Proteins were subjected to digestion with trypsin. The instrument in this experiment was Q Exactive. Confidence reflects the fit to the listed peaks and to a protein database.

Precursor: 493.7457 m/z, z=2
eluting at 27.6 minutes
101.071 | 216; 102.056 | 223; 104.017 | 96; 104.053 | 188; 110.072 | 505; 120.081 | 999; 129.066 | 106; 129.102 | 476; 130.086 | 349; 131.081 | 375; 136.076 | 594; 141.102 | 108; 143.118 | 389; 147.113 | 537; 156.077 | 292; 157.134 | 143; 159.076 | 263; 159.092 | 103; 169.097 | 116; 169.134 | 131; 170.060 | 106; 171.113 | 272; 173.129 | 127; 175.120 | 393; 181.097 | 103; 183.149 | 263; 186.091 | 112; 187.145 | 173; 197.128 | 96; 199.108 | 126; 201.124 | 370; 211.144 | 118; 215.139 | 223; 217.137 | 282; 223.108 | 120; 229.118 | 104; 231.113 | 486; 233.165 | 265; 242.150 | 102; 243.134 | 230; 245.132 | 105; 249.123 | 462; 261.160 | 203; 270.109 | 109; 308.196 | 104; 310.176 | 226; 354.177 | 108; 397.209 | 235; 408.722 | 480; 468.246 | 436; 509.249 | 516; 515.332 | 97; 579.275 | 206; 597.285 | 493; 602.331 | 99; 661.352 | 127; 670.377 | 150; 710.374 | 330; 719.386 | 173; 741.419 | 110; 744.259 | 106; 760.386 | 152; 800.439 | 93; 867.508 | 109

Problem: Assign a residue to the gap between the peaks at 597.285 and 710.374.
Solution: The gap amounts to 113.089; the matching residue is leucine or isoleucine (L/I) at residue mass 113.084.

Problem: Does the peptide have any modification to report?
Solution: None to report.

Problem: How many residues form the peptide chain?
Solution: Residues: 8.

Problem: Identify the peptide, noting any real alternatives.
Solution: EFLEASYK
Confidence in the match: very strong, 99%

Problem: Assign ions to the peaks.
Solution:
immonium F 120.08
immonium Y 136.08
y1 147.11
y5 597.29
y1-H2O 129.10
a2 249.12
y4 468.25
y1-NH3 130.09
y6 710.37
y3 397.21
y2 310.18
a1 102.06
y5-H2O 579.28